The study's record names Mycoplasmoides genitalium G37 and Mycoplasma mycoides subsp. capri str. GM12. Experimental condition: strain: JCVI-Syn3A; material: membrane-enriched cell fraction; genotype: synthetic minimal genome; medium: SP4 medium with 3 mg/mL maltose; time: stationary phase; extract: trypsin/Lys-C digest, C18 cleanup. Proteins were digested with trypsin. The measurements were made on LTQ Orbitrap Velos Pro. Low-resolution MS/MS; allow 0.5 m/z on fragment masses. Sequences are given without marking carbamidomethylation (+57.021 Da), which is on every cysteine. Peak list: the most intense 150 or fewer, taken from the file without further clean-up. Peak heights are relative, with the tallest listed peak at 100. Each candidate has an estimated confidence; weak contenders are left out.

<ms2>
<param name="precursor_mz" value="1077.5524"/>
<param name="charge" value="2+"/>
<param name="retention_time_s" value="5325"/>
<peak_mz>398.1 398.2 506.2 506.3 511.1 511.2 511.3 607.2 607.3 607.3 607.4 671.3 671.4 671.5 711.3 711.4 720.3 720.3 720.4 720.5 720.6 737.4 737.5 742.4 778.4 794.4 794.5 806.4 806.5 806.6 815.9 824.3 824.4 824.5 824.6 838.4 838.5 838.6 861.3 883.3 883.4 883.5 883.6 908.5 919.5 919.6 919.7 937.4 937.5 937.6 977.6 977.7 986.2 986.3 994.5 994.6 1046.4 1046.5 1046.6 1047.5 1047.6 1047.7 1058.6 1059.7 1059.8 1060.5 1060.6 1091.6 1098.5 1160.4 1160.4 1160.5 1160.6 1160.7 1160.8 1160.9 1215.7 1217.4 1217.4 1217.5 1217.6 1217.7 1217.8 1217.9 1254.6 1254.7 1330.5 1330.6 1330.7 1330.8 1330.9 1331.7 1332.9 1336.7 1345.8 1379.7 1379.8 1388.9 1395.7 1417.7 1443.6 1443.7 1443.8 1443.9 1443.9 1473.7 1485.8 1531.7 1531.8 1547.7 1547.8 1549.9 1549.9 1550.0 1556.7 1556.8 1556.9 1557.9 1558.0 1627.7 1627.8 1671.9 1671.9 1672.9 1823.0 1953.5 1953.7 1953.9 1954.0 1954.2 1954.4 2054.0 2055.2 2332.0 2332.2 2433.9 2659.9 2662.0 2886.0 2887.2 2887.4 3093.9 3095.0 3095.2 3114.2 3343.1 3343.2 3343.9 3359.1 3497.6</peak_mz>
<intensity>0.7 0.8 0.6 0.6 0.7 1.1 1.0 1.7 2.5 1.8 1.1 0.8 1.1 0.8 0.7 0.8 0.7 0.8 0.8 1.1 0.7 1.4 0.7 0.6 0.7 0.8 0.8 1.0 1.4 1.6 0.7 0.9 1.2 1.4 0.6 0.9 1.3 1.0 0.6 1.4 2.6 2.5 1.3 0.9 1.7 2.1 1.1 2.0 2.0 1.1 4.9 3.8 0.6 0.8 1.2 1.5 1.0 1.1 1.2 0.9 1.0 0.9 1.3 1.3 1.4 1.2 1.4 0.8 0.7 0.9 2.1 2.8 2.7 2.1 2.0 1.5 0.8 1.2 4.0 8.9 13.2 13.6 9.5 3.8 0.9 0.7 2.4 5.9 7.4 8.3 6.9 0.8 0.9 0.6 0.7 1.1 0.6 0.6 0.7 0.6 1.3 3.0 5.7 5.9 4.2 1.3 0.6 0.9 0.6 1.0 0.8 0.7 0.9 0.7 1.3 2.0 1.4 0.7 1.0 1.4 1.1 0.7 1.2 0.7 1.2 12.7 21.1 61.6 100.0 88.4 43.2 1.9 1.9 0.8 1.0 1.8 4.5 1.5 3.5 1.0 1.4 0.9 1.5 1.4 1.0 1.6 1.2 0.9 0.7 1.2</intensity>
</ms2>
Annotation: 1954.0 y17; 1217.7 y10; 1330.8 y11; 1443.9 y12; 1160.5 y9; 883.4 y7; 607.3 y5; 919.6 b9-H2O; 937.5 b9; 1556.8 y13
Likeliest peptide: VTPGQDIILGNYYLTTEEK (0.99)
Chemical formula: C97H152N22O33
Precursor mass error: +0.5 ppm
Backbone bonds with an ion: 8 of 18
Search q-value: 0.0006
From protein: DNA-directed RNA polymerase subunit beta' (rpoC, Q6MRX5)
Observed mass: 2153.090 Da
Specificity: one end was not made by the enzyme